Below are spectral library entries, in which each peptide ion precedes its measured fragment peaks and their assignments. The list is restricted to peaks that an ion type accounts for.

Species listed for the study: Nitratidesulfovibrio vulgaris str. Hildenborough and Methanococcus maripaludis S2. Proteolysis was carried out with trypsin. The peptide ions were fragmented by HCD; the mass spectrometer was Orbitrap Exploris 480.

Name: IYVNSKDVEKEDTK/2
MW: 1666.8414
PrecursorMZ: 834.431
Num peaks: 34
129.103 181 y(1)-18
136.076 169 Imm-Y
147.113 104 y(1)
248.161 711 y(2)
249.160 653 a(2)
277.155 859 b(2)
363.189 221 y(3)
376.225 149 b(3)
492.230 158 y(4)
620.327 237 y(5)
638.309 107 y(11)-17^2+
646.822 473 y(11)^2+
687.355 167 y(12)-18^2+
687.841 126 y(12)-17^2+
696.356 999 y(12)^2+
710.855 161 b(12)^2+
749.370 164 y(6)
761.372 80 b(13)^2+
768.884 94 y(13)-18^2+
769.374 100 y(13)-17^2+
777.886 640 y(13)^2+
820.419 136 b(7)
825.424 561 precursor-18^2+
848.436 182 y(7)
919.486 93 b(8)
963.468 433 y(8)
1048.546 112 b(9)
1091.564 285 y(9)
1178.590 387 y(10)
1275.594 127 y(11)-17
1292.635 584 y(11)
1305.677 84 b(11)
1391.702 324 y(12)
1420.697 394 b(12)
Posterior probability: 99%

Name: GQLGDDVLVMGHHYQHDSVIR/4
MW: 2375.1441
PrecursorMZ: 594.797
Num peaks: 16
136.076 570 Imm-Y
169.061 498 b(2)-17
175.119 232 y(1)
186.088 999 b(2)
288.085 294 GDD internal
387.151 209 GDDV internal
474.307 177 y(4)
577.794 221 y(9)^2+
646.321 184 y(10)^2+
674.832 440 y(11)^2+
693.337 180 y(18)^3+
740.351 855 y(12)^2+
789.888 857 y(13)^2+
846.429 832 y(14)^2+
854.448 503 y(7)
1017.521 208 y(8)
Posterior probability: 99%